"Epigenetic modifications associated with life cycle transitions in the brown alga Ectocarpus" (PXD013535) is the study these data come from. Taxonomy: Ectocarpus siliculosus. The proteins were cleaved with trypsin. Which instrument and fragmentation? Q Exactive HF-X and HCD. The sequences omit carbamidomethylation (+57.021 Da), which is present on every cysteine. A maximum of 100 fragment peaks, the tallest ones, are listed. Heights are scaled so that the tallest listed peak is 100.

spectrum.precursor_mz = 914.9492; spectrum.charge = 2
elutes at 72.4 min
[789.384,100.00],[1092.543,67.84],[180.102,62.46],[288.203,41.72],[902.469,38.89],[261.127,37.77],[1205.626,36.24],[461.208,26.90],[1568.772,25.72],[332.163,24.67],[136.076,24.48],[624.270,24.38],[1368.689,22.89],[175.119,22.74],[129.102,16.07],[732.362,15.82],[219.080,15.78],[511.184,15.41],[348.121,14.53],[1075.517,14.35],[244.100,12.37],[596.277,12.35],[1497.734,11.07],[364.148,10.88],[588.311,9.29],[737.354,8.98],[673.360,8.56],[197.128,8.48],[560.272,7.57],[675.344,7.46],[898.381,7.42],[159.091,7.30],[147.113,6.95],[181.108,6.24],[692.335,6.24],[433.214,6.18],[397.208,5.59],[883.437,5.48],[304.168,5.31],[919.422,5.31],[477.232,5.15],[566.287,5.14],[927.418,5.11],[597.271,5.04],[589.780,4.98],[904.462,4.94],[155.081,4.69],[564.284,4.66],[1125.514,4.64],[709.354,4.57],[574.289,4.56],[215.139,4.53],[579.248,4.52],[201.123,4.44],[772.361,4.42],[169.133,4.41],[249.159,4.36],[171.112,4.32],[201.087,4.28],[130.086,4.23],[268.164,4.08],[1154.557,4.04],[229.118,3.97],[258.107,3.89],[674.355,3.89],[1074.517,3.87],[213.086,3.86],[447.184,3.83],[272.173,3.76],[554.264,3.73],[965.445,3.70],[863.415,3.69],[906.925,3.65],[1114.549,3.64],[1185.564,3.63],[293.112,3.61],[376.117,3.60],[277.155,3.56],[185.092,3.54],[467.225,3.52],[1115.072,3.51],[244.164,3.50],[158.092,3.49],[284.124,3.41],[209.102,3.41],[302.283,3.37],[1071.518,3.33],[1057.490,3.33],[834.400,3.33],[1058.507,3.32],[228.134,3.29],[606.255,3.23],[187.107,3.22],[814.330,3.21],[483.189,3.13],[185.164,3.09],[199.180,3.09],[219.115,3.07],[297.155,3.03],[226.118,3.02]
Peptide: IM(ox)AEYIW(kyn)IGGSGQDLR (0.90)
Mods: oxidation on M2 and oxidation to kynurenine on W7 | Theoretical neutral mass: 1827.8825 Da | Intensity explained: 71% | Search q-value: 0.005 | Protein's organism: Ectocarpus siliculosus | Precursor neutral mass: 1827.884 Da | Order not fixed by the main ion series: I1-M2, G12-D14
Identified fragments: 136.08 (Imm-Y), 158.09 (y1-NH3), 159.09 (Imm-W), 171.11 (int(IG)), 175.12 (y1), 197.13 (b2-CH4SO), 201.09 (int(AE)), 201.12 (int(DL-CO)), 219.08 (int(M(ox)A)), 228.13 (int(IGG)), 229.12 (int(DL)), 249.16 (int(YI-CO)), 261.13 (b2), 268.16 (b3-CH4SO), 277.16 (int(YI)), 288.20 (y2), 293.11 (int(EY)), 304.17 (a3), 332.16 (b3), 348.12 (int(M(ox)AE)), 364.15 (int(AEY)), 397.21 (b4-CH4SO), 433.21 (a4), 461.21 (b4), 467.23 (int(YIW(kyn))), 477.23 (int(AEYI)), 511.18 (int(M(ox)AEY)), 560.27 (b5-CH4SO), 588.31 (y5), 596.28 (a5), 606.26 (b5-H2O), 624.27 (b5), 673.36 (b6-CH4SO), 675.34 (y6), 709.35 (a6), 732.36 (y7), 737.35 (b6), 772.36 (y8-NH3), 789.38 (y8), 902.47 (y9), 1075.52 (y10-NH3), 1092.54 (y10), 1154.56 (b10), 1205.63 (y11), 1368.69 (y12), 1497.73 (y13), 1568.77 (y14)